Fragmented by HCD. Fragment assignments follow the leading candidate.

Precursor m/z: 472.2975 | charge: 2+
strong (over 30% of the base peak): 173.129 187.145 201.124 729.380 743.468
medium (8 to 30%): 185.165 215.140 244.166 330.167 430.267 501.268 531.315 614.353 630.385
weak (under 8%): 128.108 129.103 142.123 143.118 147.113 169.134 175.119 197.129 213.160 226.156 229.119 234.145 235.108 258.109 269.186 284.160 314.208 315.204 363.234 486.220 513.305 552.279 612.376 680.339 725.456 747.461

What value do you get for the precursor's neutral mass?
Using (m/z − 1.00728) × 2, the mass is 942.580 Da.

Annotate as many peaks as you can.
129.103 (y1-H2O); 147.113 (y1); 169.134 (PV-CO internal); 173.129 (a2); 185.165 (VI-CO internal); 197.129 (PV internal); 201.124 (b2); 213.160 (VI internal); 234.145 (y2); 284.160 (PVS internal); 314.208 (b3); 315.204 (y3-H2O); 363.234 (y7-H2O++); 430.267 (y4); 513.305 (y5-H2O); 531.315 (y5); 612.376 (y6-H2O); 630.385 (y6); 725.456 (y7-H2O); 743.468 (y7)

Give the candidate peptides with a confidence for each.
TVIVTPVSK - high

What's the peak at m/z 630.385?
The ion observed at m/z 630.385 is y6. It represents the last 6 residues (VTPVSK), charge 1+.

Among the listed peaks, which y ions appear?
y1, y2, y4, y5, y6 and y7.

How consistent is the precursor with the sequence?
Calculation gives m/z 472.2948, hence an error of +5.8 ppm.

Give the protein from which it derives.
E3 ubiquitin-protein ligase Itchy homolog (ITCH, Q96J02), residues 70 to 78.